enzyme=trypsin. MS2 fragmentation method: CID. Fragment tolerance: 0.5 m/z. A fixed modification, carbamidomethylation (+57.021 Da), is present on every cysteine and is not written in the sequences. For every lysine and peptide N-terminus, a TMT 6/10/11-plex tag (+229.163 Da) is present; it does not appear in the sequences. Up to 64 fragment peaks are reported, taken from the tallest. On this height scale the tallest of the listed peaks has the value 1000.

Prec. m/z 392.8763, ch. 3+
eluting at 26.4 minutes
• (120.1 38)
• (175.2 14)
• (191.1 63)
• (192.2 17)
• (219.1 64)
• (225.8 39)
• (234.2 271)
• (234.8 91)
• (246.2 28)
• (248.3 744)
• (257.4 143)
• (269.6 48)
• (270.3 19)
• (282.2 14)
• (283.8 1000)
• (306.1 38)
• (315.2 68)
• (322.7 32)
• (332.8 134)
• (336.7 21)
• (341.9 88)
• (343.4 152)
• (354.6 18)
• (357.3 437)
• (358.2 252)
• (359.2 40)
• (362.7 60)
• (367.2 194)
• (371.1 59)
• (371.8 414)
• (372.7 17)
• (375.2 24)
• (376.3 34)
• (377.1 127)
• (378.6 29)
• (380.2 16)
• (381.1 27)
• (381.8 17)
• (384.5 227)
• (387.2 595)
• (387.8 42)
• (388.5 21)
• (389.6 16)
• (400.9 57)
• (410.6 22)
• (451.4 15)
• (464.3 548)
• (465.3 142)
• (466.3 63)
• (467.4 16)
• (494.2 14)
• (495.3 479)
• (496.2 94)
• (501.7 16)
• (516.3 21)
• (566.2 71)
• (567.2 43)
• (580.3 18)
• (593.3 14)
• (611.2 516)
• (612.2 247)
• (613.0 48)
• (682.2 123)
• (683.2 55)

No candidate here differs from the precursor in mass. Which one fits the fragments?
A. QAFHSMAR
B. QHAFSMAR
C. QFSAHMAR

The answer is B.

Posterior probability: 0.99
Interpreted peaks:
F immonium	120.1
y2+	246.2
b2++	248.3
b3++	283.8
y5++	306.1
y6-H2O++	332.8
y6++	341.9
b4++	357.3
y3+	377.1
precursor-H2O+++	387.2
y4+	464.3
y4+ 13C	465.3
b2+	495.3
b2+ 13C	496.2
b3+	566.2
y5+	611.2
y5+ 13C	612.2
y6+	682.2
y6+ 13C	683.2